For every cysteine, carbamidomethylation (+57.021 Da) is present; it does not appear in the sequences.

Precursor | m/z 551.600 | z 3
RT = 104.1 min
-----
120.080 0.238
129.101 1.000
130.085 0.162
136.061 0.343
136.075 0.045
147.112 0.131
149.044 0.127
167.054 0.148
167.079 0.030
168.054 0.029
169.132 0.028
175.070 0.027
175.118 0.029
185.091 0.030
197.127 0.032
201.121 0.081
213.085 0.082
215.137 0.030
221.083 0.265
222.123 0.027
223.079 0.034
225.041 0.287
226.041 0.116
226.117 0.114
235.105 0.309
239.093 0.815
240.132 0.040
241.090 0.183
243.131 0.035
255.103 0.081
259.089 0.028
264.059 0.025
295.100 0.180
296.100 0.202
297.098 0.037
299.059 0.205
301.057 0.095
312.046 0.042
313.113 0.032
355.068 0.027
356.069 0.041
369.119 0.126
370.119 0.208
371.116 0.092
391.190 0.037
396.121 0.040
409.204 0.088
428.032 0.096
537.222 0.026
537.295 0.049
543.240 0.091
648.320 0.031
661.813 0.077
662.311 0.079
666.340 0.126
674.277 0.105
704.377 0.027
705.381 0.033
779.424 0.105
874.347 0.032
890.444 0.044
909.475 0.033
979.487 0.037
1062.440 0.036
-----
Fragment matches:
- 120.080: imm(F)
- 129.101: y1-H2O+
- 130.085: y1-NH3+
- 147.112: y1+
- 175.070: a2+
- 391.190: y3-H2O+
- 409.204: y3+
- 537.295: y4+
- 543.240: b5+
- 661.813: y11++
- 662.311: y11++ isotope
- 666.340: y5+
- 674.277: b6+
- 779.424: y6+
- 874.347: b8+
Peptide call: SDKPDMAEIEKFDK
Assignment confidence: 99%
PTMs: none
Calculated monoisotopic mass: 1651.7763 Da
Share of listed intensity explained: 32%
Bond coverage: 8 of 13
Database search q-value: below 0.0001
Residues whose order the peaks leave open: S1-K3, P4-D5, A7-E8, F12-D13

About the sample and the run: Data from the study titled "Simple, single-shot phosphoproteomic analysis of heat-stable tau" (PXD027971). Species in the dataset: Macaca mulatta and Rattus norvegicus. Conditions of this sample: material: dorsolateral prefrontal cortex; time: 28.6 years of age; age group: aged; extract: heat-stable fraction, TiO2 phosphopeptide enrichment. Proteins were proteolysed with trypsin. Recorded on Q Exactive.